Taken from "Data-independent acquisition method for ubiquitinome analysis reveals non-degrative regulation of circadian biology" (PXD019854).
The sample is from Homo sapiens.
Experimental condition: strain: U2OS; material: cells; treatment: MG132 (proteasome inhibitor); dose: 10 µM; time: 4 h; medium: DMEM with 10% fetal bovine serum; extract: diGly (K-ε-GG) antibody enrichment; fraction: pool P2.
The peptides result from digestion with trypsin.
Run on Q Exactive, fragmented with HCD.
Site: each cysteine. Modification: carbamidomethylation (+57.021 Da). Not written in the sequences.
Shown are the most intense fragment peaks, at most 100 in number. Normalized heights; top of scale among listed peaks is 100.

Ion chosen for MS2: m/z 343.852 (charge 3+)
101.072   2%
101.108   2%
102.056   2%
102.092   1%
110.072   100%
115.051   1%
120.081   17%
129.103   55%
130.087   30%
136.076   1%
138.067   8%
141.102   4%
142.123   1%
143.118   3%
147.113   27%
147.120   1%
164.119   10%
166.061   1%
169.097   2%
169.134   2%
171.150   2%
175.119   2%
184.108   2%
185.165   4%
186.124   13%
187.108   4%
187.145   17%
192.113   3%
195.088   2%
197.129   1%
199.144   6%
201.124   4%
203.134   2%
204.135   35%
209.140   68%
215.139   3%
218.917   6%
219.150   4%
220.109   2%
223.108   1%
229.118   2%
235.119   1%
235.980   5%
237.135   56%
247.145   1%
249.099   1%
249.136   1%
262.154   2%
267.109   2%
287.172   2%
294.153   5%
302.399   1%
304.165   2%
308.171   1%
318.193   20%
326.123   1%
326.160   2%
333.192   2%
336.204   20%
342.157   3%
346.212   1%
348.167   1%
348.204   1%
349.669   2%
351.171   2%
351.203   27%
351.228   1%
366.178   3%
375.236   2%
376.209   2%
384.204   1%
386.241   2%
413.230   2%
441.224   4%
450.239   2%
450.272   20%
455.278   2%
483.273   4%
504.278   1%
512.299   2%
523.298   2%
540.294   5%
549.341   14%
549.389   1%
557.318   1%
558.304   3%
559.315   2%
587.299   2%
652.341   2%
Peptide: TLVEHVGM(ox)K [70%]; or TLVEHVM(ox)GK [25%]
Fragment assignments, assuming the first: 101.11 [imm. K]; 102.06 [imm. E]; 110.07 [imm. H]; 129.10 [y1-H2O]; 130.09 [y1-NH3]; 147.11 [y1]; 187.15 [a2]; 197.13 [b2-H2O]; 215.14 [b2]; 287.17 [y3-CH4SO]; 348.17 [internal-VEH-H2O]; 349.67 [y6-H2O²⁺]; 351.17 [y3]; 366.18 [internal-VEH]; 386.24 [y4-CH4SO]; 450.24 [y4]; 523.30 [y5-CH4SO]; 587.30 [y5]; 652.34 [y6-CH4SO]